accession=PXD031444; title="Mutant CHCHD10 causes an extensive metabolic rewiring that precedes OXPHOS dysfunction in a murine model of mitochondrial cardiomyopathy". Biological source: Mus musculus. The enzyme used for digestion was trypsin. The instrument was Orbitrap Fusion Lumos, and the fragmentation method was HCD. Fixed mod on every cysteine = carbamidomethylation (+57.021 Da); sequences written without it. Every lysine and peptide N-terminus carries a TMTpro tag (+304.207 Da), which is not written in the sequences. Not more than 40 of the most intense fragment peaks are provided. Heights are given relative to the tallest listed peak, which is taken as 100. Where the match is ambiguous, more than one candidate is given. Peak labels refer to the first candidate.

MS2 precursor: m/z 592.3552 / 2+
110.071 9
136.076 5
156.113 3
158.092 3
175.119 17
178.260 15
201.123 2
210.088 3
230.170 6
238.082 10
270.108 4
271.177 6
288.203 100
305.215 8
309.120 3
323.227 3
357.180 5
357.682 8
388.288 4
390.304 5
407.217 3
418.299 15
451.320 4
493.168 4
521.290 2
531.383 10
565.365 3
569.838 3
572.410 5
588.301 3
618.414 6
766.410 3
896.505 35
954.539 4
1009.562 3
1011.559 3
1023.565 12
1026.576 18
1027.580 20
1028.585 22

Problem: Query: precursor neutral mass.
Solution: 1182.696 Da, obtained as 2 × (m/z − 1.00728).

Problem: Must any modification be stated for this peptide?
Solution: No, there is none to report.

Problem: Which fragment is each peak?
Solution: 175.119 (y1); 288.203 (y2); 766.410 (y6); 418.299 (b1); 531.383 (b2); 618.414 (b3); 896.505 (b5); 158.092 (y1-NH3); 271.177 (y2-NH3); 390.304 (a1); 201.123 (int IS); 136.076 (imm(Y)); 305.215 (tag ion)

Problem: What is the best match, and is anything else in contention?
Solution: LISYDLR
Assignment confidence: confident
Other contenders: none in contention

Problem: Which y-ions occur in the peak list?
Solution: y1, y2 and y6.

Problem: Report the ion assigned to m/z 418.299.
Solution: That's b1 at m/z 418.299, in other words the first residue (L), charge 1+.

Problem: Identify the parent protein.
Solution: Hormone-sensitive lipase (Lipe, P54310), residues 304 to 310.